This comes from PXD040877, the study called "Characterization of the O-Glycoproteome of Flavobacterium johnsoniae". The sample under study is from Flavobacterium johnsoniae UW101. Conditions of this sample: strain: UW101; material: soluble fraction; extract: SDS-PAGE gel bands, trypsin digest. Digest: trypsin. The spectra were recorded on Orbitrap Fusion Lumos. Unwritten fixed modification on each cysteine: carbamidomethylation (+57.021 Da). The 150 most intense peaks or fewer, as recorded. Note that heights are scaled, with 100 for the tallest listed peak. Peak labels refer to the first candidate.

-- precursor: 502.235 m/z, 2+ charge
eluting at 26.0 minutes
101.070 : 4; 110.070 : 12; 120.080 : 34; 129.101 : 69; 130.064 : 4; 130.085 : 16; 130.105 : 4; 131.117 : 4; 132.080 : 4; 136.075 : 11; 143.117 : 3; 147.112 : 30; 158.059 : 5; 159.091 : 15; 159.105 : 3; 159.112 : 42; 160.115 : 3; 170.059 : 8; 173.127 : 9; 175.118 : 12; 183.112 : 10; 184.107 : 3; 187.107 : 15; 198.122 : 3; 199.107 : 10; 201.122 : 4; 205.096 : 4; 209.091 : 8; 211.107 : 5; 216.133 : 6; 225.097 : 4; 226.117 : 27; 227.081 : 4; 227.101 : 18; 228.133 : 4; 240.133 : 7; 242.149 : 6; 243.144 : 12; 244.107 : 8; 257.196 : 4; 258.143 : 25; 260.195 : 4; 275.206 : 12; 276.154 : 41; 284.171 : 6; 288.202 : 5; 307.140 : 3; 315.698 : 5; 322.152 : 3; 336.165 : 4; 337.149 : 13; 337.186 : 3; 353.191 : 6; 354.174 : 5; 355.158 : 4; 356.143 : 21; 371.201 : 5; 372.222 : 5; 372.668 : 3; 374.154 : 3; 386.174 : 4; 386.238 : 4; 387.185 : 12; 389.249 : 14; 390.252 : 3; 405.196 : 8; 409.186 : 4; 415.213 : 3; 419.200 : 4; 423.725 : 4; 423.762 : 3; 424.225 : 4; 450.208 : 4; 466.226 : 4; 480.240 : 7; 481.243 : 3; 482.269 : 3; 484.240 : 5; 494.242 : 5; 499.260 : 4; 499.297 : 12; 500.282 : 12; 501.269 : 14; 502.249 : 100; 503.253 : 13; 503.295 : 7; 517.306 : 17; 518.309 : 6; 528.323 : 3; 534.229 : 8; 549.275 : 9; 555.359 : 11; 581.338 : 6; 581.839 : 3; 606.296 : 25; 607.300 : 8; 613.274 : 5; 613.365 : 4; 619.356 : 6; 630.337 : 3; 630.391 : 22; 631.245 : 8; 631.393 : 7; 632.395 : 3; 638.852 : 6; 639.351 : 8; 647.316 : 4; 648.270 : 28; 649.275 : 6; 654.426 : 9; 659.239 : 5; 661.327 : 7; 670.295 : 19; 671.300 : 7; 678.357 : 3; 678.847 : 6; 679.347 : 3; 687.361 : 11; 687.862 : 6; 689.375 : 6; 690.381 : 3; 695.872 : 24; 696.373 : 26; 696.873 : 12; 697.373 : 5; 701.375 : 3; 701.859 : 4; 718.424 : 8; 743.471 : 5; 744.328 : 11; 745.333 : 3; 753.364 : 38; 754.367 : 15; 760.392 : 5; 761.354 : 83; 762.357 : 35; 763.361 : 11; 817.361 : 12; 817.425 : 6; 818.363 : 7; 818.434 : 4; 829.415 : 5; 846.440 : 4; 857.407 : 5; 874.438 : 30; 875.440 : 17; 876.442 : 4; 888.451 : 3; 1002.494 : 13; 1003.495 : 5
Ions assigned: {"101.070": "Q immonium", "120.080": "F immonium", "136.075": "Y immonium", "159.112": "a2", "160.115": "a2 M+1", "175.118": "y1", "187.107": "b2", "307.140": "y4 2+", "322.152": "y2", "409.186": "y6 2+", "450.208": "y3", "549.275": "y4-CH4SO", "606.296": "y5-CH4SO", "607.300": "y5-CH4SO M+1", "613.274": "y4", "670.295": "y5", "671.300": "y5 M+1", "753.364": "y6-CH4SO", "754.367": "y6-CH4SO M+1", "817.361": "y6", "818.363": "y6 M+1"}
Shortlist:
1. SVFGYQM(+15.99)R	90%
Modified residues: oxidation on M7
Calculated mass: 1002.4593 Da
Intensity explained: 18%
Cleavages seen: 6 of 7
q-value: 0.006
Protein match: Thymidylate synthase (thyA, A5FJV8)
Protein positions: 28-35
Organism: Flavobacterium johnsoniae
Order not shown by the fragments: S1-V2
Likely co-fragmented peptide: LNDRFDILQNKK, charge 3, m/z 501.94; its peaks: y1 147.112, b2 228.133, y2 275.206, y3 389.249, b4 499.260, y4 517.306, y5 630.391, y6 743.471, b6 761.354, b7 874.438